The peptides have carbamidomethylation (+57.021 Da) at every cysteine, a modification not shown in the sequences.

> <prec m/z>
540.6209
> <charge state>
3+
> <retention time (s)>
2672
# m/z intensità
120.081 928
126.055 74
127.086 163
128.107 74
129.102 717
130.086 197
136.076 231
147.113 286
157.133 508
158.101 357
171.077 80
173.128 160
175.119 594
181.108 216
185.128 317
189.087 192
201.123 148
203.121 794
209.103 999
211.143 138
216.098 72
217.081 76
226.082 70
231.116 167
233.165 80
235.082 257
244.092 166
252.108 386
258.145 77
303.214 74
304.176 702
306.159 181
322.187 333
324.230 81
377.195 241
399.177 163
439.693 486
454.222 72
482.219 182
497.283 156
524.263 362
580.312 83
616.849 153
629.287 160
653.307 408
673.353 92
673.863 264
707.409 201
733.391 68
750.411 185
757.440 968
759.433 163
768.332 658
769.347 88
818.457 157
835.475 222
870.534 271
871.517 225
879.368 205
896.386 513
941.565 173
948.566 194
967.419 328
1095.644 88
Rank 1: no peptide assigned

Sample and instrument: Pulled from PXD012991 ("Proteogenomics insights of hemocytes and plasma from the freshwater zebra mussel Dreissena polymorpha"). The sample was sourced from Dreissena polymorpha. The protease here was trypsin. Source instrument: Q Exactive.